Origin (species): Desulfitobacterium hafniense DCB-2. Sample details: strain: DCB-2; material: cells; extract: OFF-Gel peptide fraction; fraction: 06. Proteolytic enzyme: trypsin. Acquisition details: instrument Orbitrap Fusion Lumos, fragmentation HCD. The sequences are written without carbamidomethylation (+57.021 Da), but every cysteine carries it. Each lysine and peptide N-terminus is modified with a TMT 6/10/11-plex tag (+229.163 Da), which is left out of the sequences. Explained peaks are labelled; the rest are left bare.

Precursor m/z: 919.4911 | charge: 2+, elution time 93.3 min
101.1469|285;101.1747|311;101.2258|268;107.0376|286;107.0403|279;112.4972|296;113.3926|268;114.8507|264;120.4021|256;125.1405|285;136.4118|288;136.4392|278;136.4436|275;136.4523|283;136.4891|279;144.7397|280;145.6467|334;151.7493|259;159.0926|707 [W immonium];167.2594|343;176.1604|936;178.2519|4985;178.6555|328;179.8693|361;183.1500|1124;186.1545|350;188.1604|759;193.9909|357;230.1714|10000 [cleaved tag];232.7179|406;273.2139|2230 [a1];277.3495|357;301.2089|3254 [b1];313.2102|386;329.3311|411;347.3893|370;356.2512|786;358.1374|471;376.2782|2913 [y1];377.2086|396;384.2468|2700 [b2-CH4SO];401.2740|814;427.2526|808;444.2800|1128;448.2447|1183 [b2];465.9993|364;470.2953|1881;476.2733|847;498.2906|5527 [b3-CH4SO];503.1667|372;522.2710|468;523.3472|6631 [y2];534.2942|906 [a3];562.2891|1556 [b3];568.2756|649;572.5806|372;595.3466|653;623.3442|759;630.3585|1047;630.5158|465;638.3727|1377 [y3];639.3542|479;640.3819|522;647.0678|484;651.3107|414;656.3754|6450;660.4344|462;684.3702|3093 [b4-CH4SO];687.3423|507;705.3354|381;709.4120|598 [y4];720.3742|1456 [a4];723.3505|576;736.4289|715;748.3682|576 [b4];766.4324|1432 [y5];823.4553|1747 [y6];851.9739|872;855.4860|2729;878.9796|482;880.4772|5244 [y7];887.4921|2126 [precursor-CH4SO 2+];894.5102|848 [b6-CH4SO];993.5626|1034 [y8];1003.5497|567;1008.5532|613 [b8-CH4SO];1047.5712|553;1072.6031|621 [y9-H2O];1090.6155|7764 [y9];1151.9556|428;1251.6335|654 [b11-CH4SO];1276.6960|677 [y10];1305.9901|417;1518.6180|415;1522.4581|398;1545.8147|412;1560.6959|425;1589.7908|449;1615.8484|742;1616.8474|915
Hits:
#1 AM(ox)NWPIGGGADFK (confidence 99%)
Molecular formula: C78[13C]8H130N18[15N]2O22S
Precursor mass error: +4.2 ppm
Bond coverage: 12 of 12
From protein: Peptide chain release factor 3 (prfC, B8G1M0)
Organism: Desulfitobacterium hafniense
Measured neutral mass: 1836.968 Da
Residues the ladder does not order: none